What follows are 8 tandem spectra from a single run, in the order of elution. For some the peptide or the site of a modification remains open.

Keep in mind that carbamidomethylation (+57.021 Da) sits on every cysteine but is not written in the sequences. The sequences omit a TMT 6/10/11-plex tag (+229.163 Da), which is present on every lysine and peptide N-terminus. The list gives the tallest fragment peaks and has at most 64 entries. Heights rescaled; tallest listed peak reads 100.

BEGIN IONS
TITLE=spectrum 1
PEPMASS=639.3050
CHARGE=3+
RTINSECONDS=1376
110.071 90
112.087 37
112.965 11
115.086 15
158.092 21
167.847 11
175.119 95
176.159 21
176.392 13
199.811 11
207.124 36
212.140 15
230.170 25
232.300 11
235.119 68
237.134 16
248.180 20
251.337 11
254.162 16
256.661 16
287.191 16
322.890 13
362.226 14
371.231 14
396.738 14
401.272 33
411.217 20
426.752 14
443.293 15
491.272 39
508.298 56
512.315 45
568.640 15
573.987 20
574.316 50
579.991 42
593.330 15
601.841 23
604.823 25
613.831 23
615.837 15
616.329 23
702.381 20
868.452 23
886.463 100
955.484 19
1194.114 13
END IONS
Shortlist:
#1 GRS[Phospho]PRS[Phospho]PSGHPHVR | favoured, 80%
#2 GRS[Phospho]PRSPS[Phospho]GHPHVR | outside chance, 15%
From protein: Palladin (PALLD, Q8WX93)
Fragment matches (top candidate):
110.071,immonium H
112.087,immonium R-NH3
158.092,y1-NH3
175.119,y1
207.124,HP-CO internal
230.170,tag ion
235.119,HP internal
237.134,HV internal
254.162,PR internal
256.661,b3-H3PO4++
287.191,b1
443.293,b2
491.272,y4-NH3
508.298,y4
512.315,b3-H3PO4
604.823,y11-H3PO4++
702.381,y6
868.452,y8-H2O
886.463,y8
955.484,y9-H3PO4

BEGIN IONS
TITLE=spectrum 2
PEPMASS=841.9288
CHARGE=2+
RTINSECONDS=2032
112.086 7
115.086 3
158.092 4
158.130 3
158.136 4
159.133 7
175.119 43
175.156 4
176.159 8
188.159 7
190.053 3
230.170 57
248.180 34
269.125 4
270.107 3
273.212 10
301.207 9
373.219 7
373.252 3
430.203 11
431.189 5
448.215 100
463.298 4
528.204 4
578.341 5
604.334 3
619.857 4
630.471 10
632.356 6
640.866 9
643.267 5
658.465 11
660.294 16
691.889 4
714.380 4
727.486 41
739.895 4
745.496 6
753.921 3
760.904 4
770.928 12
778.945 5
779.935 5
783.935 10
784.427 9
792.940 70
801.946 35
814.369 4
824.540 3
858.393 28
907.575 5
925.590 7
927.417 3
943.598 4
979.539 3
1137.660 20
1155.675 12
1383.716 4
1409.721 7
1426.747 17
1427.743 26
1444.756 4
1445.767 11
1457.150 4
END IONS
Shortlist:
#1 AKS[Phospho]PTPDGSER | uncertain, 55%
#2 AKSPT[Phospho]PDGSER | uncertain, 45%
From protein: YTH domain-containing protein 1 (YTHDC1, Q96MU7)
Fragment matches (top candidate):
112.086,immonium R-NH3
158.092,y1-NH3
175.119,y1
230.170,tag ion
270.107,PDG internal
273.212,a1
301.207,b1
430.203,y4-H2O
431.189,y4-NH3
448.215,y4
463.298,b5-H3PO4++
630.471,a2
643.267,y6-NH3
658.465,b2
660.294,y6
727.486,b3-H3PO4
792.940,precursor-H3PO4++
824.540,b4-H3PO4
858.393,y8
925.590,b5-H3PO4
927.417,y9-H3PO4
1137.660,b7-H3PO4

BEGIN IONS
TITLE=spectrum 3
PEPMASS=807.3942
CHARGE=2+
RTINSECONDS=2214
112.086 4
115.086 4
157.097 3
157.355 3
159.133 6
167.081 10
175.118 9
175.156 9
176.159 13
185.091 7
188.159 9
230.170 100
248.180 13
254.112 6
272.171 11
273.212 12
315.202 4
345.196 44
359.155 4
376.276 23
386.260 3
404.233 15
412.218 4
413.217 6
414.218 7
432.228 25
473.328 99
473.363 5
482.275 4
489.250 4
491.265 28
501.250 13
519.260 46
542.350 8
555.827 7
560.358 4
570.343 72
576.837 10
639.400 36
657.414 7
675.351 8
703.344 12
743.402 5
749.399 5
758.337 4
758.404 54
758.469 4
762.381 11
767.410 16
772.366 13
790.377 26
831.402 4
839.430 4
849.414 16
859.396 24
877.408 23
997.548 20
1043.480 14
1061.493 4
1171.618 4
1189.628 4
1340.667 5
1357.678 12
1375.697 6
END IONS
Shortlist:
#1 DSSPSSSPS[Phospho]PK | probable, 95%
PTMs: phosphorylation on S9 | Calculated monoisotopic mass: 1612.7751 Da | From protein: Rab11 family-interacting protein 1 (RAB11FIP1, Q6WKZ4)
Fragment matches:
157.097,SP-CO internal
167.081,SP-H2O internal
185.091,SP internal
230.170,tag ion
345.196,b1
359.155,SSPS internal
376.276,y1
404.233,a2
414.218,b2-H2O
432.228,b2
473.328,y2
491.265,a3
501.250,b3-H2O
519.260,b3
542.350,y3-H3PO4
639.400,y4-H3PO4
675.351,a5
703.344,b5
758.404,precursor-H3PO4++
762.381,a6
772.366,b6-H2O
790.377,b6
849.414,a7
859.396,b7-H2O
877.408,b7
997.548,y8-H3PO4
1043.480,b9-H3PO4
1171.618,y10-H3PO4

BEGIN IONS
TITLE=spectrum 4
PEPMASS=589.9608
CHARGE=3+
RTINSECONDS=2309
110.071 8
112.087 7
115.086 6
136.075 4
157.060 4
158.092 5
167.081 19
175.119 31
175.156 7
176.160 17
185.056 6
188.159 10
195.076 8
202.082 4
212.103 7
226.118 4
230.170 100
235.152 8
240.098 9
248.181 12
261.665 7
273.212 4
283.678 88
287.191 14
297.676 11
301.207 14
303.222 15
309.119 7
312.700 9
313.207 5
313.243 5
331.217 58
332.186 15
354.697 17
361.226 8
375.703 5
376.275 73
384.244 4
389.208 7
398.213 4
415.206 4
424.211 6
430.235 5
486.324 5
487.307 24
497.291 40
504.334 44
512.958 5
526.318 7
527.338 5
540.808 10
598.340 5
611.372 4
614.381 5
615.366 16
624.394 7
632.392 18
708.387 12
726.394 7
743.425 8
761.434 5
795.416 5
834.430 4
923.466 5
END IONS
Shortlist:
#1 TPS[Phospho]PNSNEQQK | secure, 98%
PTMs: phosphorylation on S3 | Calculated monoisotopic mass: 1766.8606 Da | From protein: Differentially expressed in FDCP 6 homolog (DEF6, Q9H4E7)
Fragment matches:
230.170,tag ion
303.222,a1
331.217,b1
376.275,y1
486.324,y2-H2O
487.307,y2-NH3
497.291,b3-H3PO4
504.334,y2
614.381,y3-H2O
615.366,y3-NH3
632.392,y3
708.387,b5-H3PO4
743.425,y4-H2O
761.434,y4
795.416,b6-H3PO4

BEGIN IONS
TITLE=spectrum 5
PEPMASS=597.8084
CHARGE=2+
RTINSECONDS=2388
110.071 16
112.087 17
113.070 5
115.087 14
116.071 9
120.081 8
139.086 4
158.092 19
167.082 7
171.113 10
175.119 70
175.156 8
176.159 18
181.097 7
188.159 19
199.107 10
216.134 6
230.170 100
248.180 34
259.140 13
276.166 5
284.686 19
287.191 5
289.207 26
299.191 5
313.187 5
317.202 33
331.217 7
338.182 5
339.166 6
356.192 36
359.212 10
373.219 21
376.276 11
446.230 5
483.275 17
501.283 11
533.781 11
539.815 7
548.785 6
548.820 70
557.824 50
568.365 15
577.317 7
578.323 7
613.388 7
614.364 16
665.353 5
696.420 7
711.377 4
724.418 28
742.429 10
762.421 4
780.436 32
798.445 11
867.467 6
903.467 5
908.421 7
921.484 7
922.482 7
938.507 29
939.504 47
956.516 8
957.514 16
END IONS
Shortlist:
#1 SPS[Phospho]LQPTR | favoured, 80%
#2 S[Phospho]PSLQPTR | outside chance, 15%
Fragment matches (top candidate):
112.087,immonium R-NH3
158.092,y1-NH3
175.119,y1
230.170,tag ion
259.140,y2-NH3
276.166,y2
289.207,a1
317.202,b1
356.192,y3-NH3
373.219,y3
483.275,b3-H3PO4
501.283,y4
548.820,precursor-H3PO4++
614.364,y5
724.418,b5-H3PO4
780.436,y7-H3PO4

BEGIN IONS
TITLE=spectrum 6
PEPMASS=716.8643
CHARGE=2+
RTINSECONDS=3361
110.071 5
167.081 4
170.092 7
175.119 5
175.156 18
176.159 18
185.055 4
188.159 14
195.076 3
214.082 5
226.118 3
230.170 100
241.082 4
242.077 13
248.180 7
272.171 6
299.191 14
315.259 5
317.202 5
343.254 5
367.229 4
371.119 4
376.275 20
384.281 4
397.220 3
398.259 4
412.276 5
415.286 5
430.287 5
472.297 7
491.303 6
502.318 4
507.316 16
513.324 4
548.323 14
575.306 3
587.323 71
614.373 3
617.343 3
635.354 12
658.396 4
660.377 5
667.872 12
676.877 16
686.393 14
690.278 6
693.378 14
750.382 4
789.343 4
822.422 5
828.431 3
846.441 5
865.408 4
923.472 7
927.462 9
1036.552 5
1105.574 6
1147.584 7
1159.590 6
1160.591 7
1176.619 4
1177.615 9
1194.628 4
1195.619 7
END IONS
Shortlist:
#1 S[Phospho]LTEGEMK | favoured, 80%
#2 SLT[Phospho]EGEMK | outside chance, 10%
From protein: SAM and SH3 domain-containing protein 1 (SASH1, O94885)
Fragment matches (top candidate):
230.170,tag ion
376.275,y1
412.276,b2-H3PO4
507.316,y2
513.324,b3-H3PO4
667.872,precursor-H3PO4++
693.378,y4
822.422,y5
828.431,b6-H3PO4
923.472,y6
1036.552,y7

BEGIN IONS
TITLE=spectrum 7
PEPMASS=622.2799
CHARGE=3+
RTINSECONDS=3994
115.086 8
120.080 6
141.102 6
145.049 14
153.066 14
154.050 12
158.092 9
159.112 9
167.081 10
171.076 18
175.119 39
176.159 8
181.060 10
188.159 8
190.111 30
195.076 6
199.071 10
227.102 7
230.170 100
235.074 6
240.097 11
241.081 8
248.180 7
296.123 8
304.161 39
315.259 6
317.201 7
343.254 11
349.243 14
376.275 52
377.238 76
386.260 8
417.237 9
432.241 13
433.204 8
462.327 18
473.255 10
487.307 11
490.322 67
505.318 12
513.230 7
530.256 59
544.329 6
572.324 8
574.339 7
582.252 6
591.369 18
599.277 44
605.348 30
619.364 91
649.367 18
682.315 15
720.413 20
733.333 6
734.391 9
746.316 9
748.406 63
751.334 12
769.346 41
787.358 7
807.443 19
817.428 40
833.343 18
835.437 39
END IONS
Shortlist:
#1 FLEESVSM[Oxidation]S[Phospho]PEER | secure, 98%
PTMs: oxidation on M8 and phosphorylation on S9 | Calculated monoisotopic mass: 1863.8165 Da | From protein: Ubiquitin carboxyl-terminal hydrolase isozyme L3 (UCHL3, P15374)
Fragment matches:
120.080,immonium F
158.092,y1-NH3
175.119,y1
227.102,PE internal
230.170,tag ion
235.074,SM[Oxidation] internal
304.161,y2
349.243,a1
377.238,b1
433.204,y3
462.327,a2
490.322,b2
513.230,y4-NH3
530.256,y4
591.369,a3
599.277,y5-H3PO4
619.364,b3
720.413,a4
746.316,y6-H3PO4
748.406,b4
807.443,a5
817.428,b5-H2O
833.343,y7-H3PO4
835.437,b5

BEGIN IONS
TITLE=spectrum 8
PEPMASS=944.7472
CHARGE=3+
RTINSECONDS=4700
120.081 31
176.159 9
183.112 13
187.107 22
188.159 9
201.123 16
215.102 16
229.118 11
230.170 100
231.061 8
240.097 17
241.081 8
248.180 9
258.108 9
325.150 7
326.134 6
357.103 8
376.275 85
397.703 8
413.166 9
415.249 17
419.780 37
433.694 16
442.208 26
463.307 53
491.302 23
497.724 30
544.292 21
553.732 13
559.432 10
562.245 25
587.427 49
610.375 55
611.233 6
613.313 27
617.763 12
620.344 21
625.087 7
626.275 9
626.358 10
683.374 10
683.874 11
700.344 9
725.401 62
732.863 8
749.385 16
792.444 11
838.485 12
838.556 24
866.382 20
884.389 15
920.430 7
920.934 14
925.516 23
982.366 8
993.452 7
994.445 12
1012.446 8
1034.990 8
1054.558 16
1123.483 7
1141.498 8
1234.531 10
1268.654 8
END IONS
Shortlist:
#1 GQES[Phospho]SS[Phospho]DQEQVDVESIDFSK | favoured, 65%
#2 GQESS[Phospho]S[Phospho]DQEQVDVESIDFSK | outside chance, 30%
From protein: Chromosome alignment-maintaining phosphoprotein 1 (CHAMP1, Q96JM3)
Fragment matches (top candidate):
120.081,immonium F
230.170,tag ion
376.275,y1
415.249,b2
463.307,y2
544.292,b3
610.375,y3
613.313,b4-H3PO4
700.344,b5-H3PO4
725.401,y4
838.485,y5
925.516,y6
982.366,b7-H3PO4
1054.558,y7
1268.654,y9

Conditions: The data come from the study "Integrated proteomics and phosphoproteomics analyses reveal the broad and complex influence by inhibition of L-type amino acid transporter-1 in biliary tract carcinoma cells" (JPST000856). Sample species: Homo sapiens. The sample: strain: KKU-213; material: biliary tract cancer cells; extract: IMAC phosphopeptide enrichment. Proteins were digested with trypsin. MS instrument: Q Exactive.